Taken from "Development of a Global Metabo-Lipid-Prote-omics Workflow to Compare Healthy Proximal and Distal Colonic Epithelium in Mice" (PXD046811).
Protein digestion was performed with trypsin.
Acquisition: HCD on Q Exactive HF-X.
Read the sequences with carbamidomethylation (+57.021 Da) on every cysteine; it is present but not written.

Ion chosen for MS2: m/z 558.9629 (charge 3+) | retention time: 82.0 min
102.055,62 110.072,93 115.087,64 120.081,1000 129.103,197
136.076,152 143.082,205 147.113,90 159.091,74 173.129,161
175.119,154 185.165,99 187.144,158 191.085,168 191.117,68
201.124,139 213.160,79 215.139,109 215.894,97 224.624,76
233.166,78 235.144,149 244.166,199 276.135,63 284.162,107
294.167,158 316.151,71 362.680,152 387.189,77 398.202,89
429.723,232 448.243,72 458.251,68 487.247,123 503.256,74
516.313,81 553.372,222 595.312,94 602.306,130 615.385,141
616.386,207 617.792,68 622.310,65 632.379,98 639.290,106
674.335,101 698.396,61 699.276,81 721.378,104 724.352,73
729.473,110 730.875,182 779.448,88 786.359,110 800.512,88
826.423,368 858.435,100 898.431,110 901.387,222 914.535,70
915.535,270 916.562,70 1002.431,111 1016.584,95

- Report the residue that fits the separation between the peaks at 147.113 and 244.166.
  The spacing of 97.053 matches proline (P), whose residue mass is 97.053.

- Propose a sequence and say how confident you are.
  RHPGFEATFFQLPK (almost certain, 99%)

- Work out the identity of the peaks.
  - 102.055: imm(E)
- 110.072: imm(H)
- 120.081: imm(F)
- 129.103: y1-H2O
- 147.113: y1
- 224.624: b4^2+
- 244.166: y2
- 294.167: b2
- 362.680: b6^2+
- 398.202: b7^2+
- 448.243: b4
- 595.312: b5
- 632.379: y5
- 724.352: b6
- 779.448: y6
Probable second peptide in the scan: VTDAIVLLDR/2 at m/z 557.83, with y1 175.119, b2 201.124, b3 316.151, b4 387.189, y4 516.313, y5 615.385, y8 914.535